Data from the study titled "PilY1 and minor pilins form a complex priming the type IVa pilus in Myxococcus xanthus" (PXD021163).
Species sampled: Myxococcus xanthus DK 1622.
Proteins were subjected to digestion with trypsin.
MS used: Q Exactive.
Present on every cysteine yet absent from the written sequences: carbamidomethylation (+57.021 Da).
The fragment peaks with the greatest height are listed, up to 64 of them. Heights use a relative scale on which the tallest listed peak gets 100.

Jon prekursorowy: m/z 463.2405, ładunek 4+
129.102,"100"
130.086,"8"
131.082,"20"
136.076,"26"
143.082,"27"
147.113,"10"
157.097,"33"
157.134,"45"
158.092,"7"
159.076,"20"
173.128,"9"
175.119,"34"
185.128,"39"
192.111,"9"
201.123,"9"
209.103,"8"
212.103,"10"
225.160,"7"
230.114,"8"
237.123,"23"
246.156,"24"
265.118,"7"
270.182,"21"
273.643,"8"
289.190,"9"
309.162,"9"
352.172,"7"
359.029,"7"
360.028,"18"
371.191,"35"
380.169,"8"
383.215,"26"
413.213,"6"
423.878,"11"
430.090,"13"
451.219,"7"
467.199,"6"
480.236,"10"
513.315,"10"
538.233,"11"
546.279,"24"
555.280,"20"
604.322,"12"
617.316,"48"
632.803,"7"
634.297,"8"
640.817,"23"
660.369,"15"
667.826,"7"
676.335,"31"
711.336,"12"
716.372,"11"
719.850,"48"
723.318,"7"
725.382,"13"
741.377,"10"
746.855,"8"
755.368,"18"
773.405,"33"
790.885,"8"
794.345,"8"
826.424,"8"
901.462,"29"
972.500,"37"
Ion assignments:
- 175.119: y1
- 246.156: y2
- 383.215: y3
- 192.111: y3(2+)
- 546.279: y4
- 273.643: y4(2+)
- 617.316: y5
- 309.162: y5(2+)
- 773.405: y7
- 901.462: y8
- 972.500: y9
- 555.280: y10(2+)
- 640.817: y12(2+)
- 676.335: y13(2+)
- 719.850: y14(2+)
- 480.236: y14(3+)
- 755.368: y15(2+)
- 790.885: y16(2+)
- 157.097: b2
- 270.182: b3
- 158.092: y1-NH3
- 667.826: y13-NH3(2+)
- 711.336: y14-NH3(2+)
- 746.855: y15-NH3(2+)
- 129.102: a2
- 131.082: internal-AS-CO
- 143.082: internal-AA
- 157.134: internal-IA-CO
- 159.076: internal-AS
- 185.128: internal-IA
- 209.103: internal-HA
- 212.103: internal-AAS-H2O
- 230.114: internal-AAS
- 380.169: internal-AGNH
- 136.076: Y immonium
Sequence: GVIAASAGNHAQGVAYHAR
Confidence in the match: 0.99
Other candidates: n/a
Mods: none
Theoretical neutral mass: 1848.9343 Da
Explained intensity: 73%
Bonds covered: 15 of 18
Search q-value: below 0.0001
From protein: Threonine dehydratase (ilvA, Q1D012)
Location: 71-89
Measured neutral mass: 1848.933 Da
Stretches of unproven order: G1-V2, G8-N9, G13-V14